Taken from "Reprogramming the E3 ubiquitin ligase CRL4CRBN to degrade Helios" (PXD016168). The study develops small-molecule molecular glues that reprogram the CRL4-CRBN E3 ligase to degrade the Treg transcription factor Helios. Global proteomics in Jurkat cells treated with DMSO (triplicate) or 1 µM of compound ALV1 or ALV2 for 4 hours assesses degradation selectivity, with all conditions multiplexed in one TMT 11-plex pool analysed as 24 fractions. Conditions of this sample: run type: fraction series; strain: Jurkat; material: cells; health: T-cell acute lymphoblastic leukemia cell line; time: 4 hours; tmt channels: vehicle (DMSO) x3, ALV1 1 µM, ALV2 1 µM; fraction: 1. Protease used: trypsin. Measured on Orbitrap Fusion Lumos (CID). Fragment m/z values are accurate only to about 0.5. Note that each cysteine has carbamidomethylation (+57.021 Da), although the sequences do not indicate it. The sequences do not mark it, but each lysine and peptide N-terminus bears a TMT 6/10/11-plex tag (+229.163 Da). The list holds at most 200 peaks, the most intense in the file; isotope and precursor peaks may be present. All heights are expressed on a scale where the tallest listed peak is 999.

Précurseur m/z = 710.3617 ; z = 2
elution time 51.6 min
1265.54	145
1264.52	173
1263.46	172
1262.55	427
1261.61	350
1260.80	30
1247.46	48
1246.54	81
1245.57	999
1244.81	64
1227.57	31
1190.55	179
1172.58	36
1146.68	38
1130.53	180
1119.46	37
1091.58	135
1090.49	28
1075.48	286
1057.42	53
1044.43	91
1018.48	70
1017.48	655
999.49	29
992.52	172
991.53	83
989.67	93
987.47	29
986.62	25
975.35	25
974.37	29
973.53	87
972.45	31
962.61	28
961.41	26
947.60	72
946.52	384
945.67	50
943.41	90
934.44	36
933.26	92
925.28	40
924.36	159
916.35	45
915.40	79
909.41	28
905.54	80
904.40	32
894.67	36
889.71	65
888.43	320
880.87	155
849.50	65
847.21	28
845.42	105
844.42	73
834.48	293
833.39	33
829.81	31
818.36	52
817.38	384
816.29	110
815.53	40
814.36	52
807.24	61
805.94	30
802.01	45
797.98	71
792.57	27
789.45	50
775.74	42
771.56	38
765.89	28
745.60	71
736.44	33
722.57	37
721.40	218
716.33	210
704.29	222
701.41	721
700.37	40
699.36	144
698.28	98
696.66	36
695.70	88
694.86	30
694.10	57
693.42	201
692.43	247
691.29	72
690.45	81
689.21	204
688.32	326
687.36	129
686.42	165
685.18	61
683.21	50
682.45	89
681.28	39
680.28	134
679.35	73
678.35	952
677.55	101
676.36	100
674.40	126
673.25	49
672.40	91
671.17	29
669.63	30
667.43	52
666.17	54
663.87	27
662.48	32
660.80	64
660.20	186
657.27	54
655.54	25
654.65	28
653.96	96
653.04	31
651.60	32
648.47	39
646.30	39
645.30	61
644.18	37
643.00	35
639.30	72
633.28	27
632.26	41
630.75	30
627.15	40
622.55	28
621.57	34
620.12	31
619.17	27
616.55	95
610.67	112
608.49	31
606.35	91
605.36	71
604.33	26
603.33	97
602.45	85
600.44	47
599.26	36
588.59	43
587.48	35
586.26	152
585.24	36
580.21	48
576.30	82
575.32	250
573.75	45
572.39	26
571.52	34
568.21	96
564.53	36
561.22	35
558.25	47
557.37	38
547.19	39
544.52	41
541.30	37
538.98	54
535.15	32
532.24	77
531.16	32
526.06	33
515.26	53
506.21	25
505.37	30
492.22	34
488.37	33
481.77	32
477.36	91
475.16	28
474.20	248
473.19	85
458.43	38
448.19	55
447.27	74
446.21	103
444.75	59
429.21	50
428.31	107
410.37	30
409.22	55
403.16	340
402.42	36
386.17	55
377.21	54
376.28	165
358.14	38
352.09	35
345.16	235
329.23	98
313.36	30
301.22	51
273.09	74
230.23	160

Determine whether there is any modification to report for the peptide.
No, nothing to report.

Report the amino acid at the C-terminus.
Residue: arginine (R).

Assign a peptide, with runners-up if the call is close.
DETELAELDR
Confidence: secure

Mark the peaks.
[(1245.57, "b9"), (701.41, "precursor-H2O++"), (1017.48, "b7"), (817.38, "b5"), (946.52, "y8"), (403.16, "y3"), (888.43, "b6"), (1075.48, "y9"), (575.32, "b3"), (474.20, "b2"), (345.16, "b1"), (704.29, "b4"), (716.33, "y6"), (1130.53, "b8"), (586.26, "y5-NH3"), (699.36, "y6-NH3"), (845.42, "y7"), (446.21, "a2"), (676.36, "a4"), (603.33, "y5"), (576.30, "b3 13C"), (1246.54, "b9 13C"), (532.24, "y4"), (273.09, "y2-NH3"), (947.60, "y8 13C"), (1018.48, "b7 13C"), (386.17, "y3-NH3"), (515.26, "y4-NH3"), (818.36, "b5 13C"), (700.37, "y6-NH3 13C"), (585.24, "y5-H2O"), (1227.57, "b9-H2O"), (999.49, "b7-H2O"), (475.16, "b2 13C"), (604.33, "y5 13C")]

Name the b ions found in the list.
b1, b2, b3, b4, b5, b6, b7, b8 and b9.

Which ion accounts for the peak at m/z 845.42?
What appears at m/z 845.42 is y7, namely the last 7 residues (ELAELDR), charge 1+.

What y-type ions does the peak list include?
y3, y4, y5, y6, y7, y8 and y9.